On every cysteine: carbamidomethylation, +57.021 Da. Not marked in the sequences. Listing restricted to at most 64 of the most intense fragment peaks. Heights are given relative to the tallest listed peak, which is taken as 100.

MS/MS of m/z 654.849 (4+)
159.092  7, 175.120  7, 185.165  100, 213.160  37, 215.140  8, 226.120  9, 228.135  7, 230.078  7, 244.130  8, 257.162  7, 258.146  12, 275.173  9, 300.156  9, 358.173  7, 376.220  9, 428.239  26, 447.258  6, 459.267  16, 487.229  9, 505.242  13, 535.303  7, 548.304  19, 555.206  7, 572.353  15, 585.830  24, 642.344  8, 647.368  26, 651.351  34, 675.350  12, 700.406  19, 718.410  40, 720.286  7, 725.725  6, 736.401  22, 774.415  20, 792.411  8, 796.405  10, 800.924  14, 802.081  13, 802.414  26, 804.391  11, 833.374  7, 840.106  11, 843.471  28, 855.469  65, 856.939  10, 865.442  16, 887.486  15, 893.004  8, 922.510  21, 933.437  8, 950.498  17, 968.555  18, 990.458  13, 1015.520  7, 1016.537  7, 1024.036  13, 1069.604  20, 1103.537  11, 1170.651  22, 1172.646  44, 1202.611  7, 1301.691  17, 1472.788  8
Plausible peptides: {"VLNDKFGIEEGLMTTIHAVTATQK": 0.99}
Theoretical neutral mass: 2615.3629 Da
Bond coverage: 20 of 23
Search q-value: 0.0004
Precursor neutral mass: 2615.367 Da
Order not fixed by the main ion series: V1-L2, N3-D4, Q23-K24
Matched peaks: 185.17 [a(2)] | 213.16 [b(2)] | 215.14 [internal-TI] | 228.14 [internal-LN] | 230.08 [internal-ND] | 244.13 [internal-DK] | 257.16 [y(2)-H2O] | 258.15 [y(2)-NH3] | 275.17 [y(2)] | 300.16 [internal-GIE] | 358.17 [internal-NDK] | 376.22 [y(3)] | 428.24 [y(8)++] | 447.26 [y(4)] | 505.24 [internal-NDKF] | 535.30 [y(10)++] | 548.30 [y(5)] | 585.83 [y(11)++] | 642.34 [y(12)-H2O++] | 647.37 [y(6)] | 651.35 [y(12)++] | 700.41 [y(7)-H2O] | 718.41 [y(7)] | 725.73 [y(20)+++] | 736.40 [y(14)++] | 774.42 [b(7)] | 792.41 [y(15)-NH3++] | 800.92 [y(15)++] | 802.08 [y(22)+++] | 802.41 [y(22)+++ isotope] | 855.47 [y(8)] | 856.94 [y(16)-NH3++] | 865.44 [y(16)++] | 950.50 [y(18)++] | 968.56 [y(9)] | 1015.52 [y(19)-NH3++] | 1016.54 [b(9)] | 1024.04 [y(19)++] | 1069.60 [y(10)] | 1170.65 [y(11)] | 1202.61 [b(11)] | 1301.69 [y(12)]

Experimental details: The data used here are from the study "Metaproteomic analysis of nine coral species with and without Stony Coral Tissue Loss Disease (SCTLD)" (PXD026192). Sample details: organism: Meandrina meandrites; material: coral nubbin (tissue with skeleton). The digesting enzyme was trypsin. MS instrument: Orbitrap Fusion Lumos.